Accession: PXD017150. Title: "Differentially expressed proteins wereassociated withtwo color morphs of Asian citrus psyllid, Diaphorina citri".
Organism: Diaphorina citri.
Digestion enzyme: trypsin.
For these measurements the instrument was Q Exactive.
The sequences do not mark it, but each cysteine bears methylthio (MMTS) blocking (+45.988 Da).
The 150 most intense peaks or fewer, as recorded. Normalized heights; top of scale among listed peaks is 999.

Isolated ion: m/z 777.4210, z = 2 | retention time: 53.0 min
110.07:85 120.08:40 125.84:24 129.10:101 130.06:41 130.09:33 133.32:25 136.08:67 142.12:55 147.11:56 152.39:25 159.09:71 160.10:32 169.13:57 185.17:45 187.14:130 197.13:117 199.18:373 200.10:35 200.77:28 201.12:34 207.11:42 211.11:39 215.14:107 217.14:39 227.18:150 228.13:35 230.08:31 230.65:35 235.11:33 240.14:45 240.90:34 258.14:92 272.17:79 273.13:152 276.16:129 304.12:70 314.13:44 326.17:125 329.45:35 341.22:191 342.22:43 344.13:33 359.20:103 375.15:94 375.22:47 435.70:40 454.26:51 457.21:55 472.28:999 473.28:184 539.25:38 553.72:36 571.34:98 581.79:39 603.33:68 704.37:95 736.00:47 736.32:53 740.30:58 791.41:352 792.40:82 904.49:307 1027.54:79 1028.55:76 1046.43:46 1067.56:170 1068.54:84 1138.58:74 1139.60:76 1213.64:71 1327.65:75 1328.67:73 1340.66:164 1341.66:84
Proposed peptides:
1) IINWNDNLVPVEK	almost certain
PTMs: none
Calculated mass: 1552.8249 Da
Precursor error: +1.6 ppm
Share of listed intensity explained: 43%
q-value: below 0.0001
Taxon: Diaphorina citri
Measured neutral mass: 1552.827 Da
Peak identities:
129.10,y1-H2O
130.09,y1-NH3
147.11,y1
159.09,W immonium
199.18,a2
227.18,b2
258.14,y2-H2O
276.16,y2
326.17,internal PVE
341.22,b3
342.22,b3 isotope
375.22,y3
454.26,y4-H2O
457.21,internal NDNL
472.28,y4
473.28,y4 isotope
571.34,y5
1027.54,y9
1028.55,y9 isotope
1327.65,y11